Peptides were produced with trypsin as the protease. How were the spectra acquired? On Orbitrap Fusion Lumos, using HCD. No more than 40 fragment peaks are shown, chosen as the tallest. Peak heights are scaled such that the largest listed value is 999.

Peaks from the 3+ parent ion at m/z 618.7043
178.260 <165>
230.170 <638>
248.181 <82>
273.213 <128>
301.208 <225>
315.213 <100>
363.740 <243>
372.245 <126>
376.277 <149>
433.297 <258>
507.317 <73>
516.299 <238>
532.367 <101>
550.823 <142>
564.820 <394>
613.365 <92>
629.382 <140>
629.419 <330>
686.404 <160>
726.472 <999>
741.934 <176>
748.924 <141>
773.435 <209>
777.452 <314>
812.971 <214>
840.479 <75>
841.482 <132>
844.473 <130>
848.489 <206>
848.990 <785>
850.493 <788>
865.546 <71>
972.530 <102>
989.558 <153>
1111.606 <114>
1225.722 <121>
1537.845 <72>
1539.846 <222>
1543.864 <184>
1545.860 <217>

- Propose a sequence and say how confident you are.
  1) (tmt)-AAGSIGSAQRPPVGK(tmt) - 0.99

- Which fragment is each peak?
  230.170: tag ion
273.213: a1
301.208: b1
315.213: y4^2
363.740: y5^2
372.245: b2
376.277: y1
433.297: y2
516.299: b4
532.367: y3
564.820: b10^2
613.365: y10^2
629.382: b5
629.419: y4
686.404: b6
726.472: y5
741.934: y13^2
773.435: b7
777.452: y14^2
844.473: b8
865.546: y6-NH3
972.530: b9
1111.606: b10-NH3
1225.722: y10

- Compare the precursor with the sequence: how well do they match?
  That is an error of +1.2 ppm, since the calculated m/z is 618.7036.

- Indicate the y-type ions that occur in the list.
  y1, y2, y3, y4, y5, y10, y13 and y14.

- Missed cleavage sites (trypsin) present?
  None.

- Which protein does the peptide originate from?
  Microtubule-associated protein (I79_011286, G3HKQ7), residues 1117 to 1131 (not unique: other genes encoding it, 2).